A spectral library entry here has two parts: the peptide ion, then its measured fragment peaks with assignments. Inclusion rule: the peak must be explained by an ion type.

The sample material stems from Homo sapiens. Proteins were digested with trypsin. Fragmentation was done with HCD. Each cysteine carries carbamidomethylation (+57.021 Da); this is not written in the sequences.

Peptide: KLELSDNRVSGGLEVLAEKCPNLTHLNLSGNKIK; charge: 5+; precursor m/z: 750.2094
102.056:8 "immonium E"
110.072:30 "immonium H"
129.102:100 "y(1)-H2O"
130.086:8 "y(1)-NH3"
143.118:6 "internal-GL-CO"
147.113:14 "y(1)"
171.113:4 "internal-GL"
185.128:5 "internal-LA"
201.124:5 "internal-LS"
212.103:5 "internal-PN"
215.139:8 "internal-LT"
240.134:10 "internal-EK-H2O"
242.186:4 "b(2)"
243.135:5 "internal-LE"
258.145:4 "internal-EK"
260.197:6 "y(2)"
489.212:4 "internal-AEKC"
562.333:3 "y(10)++"
628.831:4 "b(12)++"
646.390:7 "y(6)"
676.374:3 "b(13)-H2O++"
685.378:9 "b(13)++"
686.372:11 "b(6)"
741.388:6 "b(14)-NH3++"
759.474:3 "y(7)"
766.428:6 "y(14)-NH3++"
774.949:9 "y(14)++"
790.915:4 "b(15)-NH3++"
799.428:17 "b(15)++"
846.449:5 "y(15)-NH3++"
854.959:7 "y(15)++"
855.968:8 "b(16)++"
873.519:11 "y(8)"
891.485:3 "b(17)++"
956.010:3 "b(18)++"
986.606:7 "y(9)"
1019.051:6 "y(18)++"
1123.643:5 "y(10)"
Confidence: 0.99

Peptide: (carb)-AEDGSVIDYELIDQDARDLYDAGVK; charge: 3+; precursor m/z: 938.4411
227.067:21 "internal-ED-H2O"
244.093:39 "b(2)"
245.076:23 "internal-ED"
246.181:13 "y(2)"
284.088:18 "internal-EDG-H2O"
302.098:22 "internal-EDG"
303.203:28 "y(3)"
359.117:34 "b(3)"
374.240:100 "y(4)"
408.141:16 "internal-DYE"
416.141:45 "b(4)"
485.163:96 "b(5)-H2O"
489.268:20 "y(5)"
503.170:21 "b(5)"
521.225:29 "internal-IDYE"
584.230:41 "b(6)-H2O"
634.311:16 "y(6)-H2O"
652.327:13 "y(6)"
765.419:15 "y(7)"
846.439:22 "y(15)++"
910.953:15 "y(16)++"
992.487:49 "y(17)++"
1050.001:66 "y(18)++"
1106.545:97 "y(19)++"
1156.086:32 "y(20)++"
1228.103:17 "y(22)++"
1285.621:17 "y(23)++"
1350.657:26 "y(12)"
1447.677:16 "y(13)-H2O"
1448.688:16 "y(13)-NH3"
1465.687:20 "y(13)"
1578.771:14 "y(14)"
Confidence: 0.99